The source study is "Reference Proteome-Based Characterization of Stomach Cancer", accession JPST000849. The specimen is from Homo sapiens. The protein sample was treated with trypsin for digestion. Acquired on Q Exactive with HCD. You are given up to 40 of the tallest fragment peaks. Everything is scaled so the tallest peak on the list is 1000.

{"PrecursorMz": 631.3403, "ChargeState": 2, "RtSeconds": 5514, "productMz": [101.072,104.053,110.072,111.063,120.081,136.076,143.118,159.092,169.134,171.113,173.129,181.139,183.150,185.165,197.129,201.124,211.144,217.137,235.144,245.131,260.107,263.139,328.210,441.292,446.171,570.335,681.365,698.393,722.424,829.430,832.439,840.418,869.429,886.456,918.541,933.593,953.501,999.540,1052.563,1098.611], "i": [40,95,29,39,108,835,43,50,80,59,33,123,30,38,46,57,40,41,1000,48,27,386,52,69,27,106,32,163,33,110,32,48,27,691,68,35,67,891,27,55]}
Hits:
#1 YVLGMQELFR(+6.02), confident
Elemental formula: C52[13C]6H90N14O15S | Error: +2.2 ppm | Intensity explained: 86% | Bonds covered: 9 of 9 | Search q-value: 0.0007 | Protein match: THO complex subunit 3 (THOC3, Q96J01) | Organism: Homo sapiens | Observed mass: 1260.666 Da
Fragment ions: a2 = 235.144; y8 = 999.540; immonium Y = 136.076; y7 = 886.456; b2 = 263.139; y5 = 698.393; y1 = 181.139; y6 = 829.430; immonium F = 120.081; y4 = 570.335; immonium M = 104.053; y3 = 441.292; internal LG = 171.113; y9 = 1098.611; y2 = 328.210; b2-H2O = 245.131; internal LG-CO = 143.118; immonium Q = 101.072; y5-NH3 = 681.365; y7-NH3 = 869.429; internal GMQE = 446.171; internal MQ = 260.107